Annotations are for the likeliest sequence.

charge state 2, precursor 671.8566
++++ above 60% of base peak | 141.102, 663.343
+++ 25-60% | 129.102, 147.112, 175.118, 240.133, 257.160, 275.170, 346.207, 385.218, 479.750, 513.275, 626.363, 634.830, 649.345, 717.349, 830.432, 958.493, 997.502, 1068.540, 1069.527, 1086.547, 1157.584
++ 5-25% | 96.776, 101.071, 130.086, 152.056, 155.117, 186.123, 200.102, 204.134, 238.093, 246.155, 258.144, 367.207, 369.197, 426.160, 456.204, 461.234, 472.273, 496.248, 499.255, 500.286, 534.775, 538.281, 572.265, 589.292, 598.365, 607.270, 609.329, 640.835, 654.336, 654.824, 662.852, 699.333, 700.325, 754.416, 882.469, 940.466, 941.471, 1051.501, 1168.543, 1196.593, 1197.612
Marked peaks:
663.343	parent-NH3++
240.133	b2-NH3
147.112	y1
129.102	y1-H2O
346.207	y3
626.363	b5
717.349	y6
479.750	y8++
1086.547	y9
830.432	y7
997.502	b8
958.493	y8
1068.540	b9
1069.527	y9-NH3
275.170	y2
513.275	b4
257.160	b2
385.218	b3
1157.584	y10
461.234	y4
258.144	y2-NH3
754.416	b6
101.071	imm Q
589.292	y5
1196.593	b10
130.086	y1-NH3
662.852	parent-H2O++
499.255	b8++
700.325	y6-NH3
941.471	y8-NH3
186.123	b1
496.248	b4-NH3
367.207	b3-H2O
534.775	b9++
369.197	b6-NH3++
882.469	b7
598.365	a5
200.102	int(AQ)
699.333	y6-H2O
572.265	y5-NH3
609.329	b5-NH3
Shortlist: {"(cam)-KAQQIQQDAQK": 0.50, "K(cam)AQQIQQDAQK": 0.40}
Same sequence; the site is what is uncertain.
Measured neutral mass: 1341.699 Da

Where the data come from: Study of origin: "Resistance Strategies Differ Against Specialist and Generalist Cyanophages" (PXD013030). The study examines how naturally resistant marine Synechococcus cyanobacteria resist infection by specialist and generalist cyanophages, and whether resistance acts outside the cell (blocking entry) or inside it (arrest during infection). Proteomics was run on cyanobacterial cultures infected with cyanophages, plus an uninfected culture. Conditions of this sample: organism: Synechococcus; treatment: cyanophage infection. Protease used: trypsin. Recorded with HCD fragmentation (instrument: Q Exactive).